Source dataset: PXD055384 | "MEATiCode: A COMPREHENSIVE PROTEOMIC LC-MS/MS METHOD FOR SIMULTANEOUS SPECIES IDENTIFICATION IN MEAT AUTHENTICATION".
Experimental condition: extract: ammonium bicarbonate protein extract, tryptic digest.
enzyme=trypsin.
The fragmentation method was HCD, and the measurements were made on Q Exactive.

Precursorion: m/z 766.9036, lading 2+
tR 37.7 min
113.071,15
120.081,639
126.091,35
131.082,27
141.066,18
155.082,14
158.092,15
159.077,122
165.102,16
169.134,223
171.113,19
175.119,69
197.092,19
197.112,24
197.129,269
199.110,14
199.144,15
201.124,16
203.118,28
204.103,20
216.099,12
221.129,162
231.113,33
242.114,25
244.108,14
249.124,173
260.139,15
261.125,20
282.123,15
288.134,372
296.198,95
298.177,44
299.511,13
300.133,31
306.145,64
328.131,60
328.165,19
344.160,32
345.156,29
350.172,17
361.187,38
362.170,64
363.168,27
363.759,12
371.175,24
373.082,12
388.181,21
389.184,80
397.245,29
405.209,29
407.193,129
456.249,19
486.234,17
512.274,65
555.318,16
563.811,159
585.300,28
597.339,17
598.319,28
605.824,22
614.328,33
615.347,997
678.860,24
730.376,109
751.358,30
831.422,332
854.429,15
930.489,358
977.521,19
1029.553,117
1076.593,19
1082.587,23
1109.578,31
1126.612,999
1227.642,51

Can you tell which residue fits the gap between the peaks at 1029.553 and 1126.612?
The gap is 97.059, which matches proline (P), residue mass 97.053.

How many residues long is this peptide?
It contains 14 residues.

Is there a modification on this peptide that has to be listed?
The answer is no.

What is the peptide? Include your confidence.
GTFTPVVTDPITER, probability 99%

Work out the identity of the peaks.
175.119 -> y1, 405.209 -> y3, 615.347 -> y5, 730.376 -> y6, 831.422 -> y7, 930.489 -> y8, 1029.553 -> y9, 1126.612 -> y10, 563.811 -> y10++, 614.328 -> y11++, 159.077 -> b2, 306.145 -> b3, 407.193 -> b4, 158.092 -> y1-NH3, 388.181 -> y3-NH3, 597.339 -> y5-H2O, 598.319 -> y5-NH3, 1109.578 -> y10-NH3, 605.824 -> y11-NH3++, 678.860 -> y12-H2O++, 141.066 -> b2-H2O, 288.134 -> b3-H2O, 389.184 -> b4-H2O, 486.234 -> b5-H2O, 585.300 -> b6-H2O, 131.082 -> a2, 169.134 -> internal PV-CO, 171.113 -> internal TP-CO, 197.129 -> internal PV, 199.110 -> internal TP, 199.144 -> internal VV, 201.124 -> internal VT, 221.129 -> internal TF-CO, 231.113 -> internal TF-H2O, 249.124 -> internal TF, 296.198 -> internal PVV, 298.177 -> internal TPV, 350.172 -> internal TFT, 397.245 -> internal TPVV, 512.274 -> internal PVVTD, 120.081 -> imm(F)

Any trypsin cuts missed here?
No missed sites.